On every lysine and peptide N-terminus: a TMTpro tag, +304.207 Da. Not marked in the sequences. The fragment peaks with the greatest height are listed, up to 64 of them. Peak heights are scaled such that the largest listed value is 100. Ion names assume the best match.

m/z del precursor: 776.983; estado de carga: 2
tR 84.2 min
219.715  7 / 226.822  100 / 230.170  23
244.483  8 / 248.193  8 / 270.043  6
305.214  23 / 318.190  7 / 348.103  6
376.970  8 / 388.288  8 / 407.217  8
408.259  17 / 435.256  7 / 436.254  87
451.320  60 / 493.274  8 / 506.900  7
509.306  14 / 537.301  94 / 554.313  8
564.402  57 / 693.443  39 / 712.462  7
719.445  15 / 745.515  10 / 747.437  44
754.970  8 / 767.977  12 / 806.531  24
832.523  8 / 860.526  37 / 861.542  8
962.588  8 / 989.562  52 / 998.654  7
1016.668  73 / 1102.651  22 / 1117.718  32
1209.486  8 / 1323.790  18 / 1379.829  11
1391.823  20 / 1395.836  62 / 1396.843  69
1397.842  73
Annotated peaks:
451.320	y1 +K
564.402	y2 +L
693.443	y3 +E
806.531	y4 +L
1016.668	y6 +PL
1117.718	y7 +T
436.254	b1 +M
537.301	b2 +T
747.437	b4 +PL
860.526	b5 +L
989.562	b6 +E
1102.651	b7 +L
998.654	y6-H2O
408.259	a1
509.306	a2
719.445	a4
832.523	a5
767.977	prec-H2O^2+
305.214	whole tag
Proposed peptide: MTPLLELK (firm, 99%)
Modifications: only the fixed ones; Molecular formula: C59[13C]14H127N11[15N]4O18S; Theoretical neutral mass: 1551.9555 Da; Intensity explained: 58%; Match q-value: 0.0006; Neutral mass: 1551.951 Da; Residues the ladder does not order: P3-L4

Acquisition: Protease for the digest: trypsin. Spectra were acquired on Orbitrap Fusion Lumos.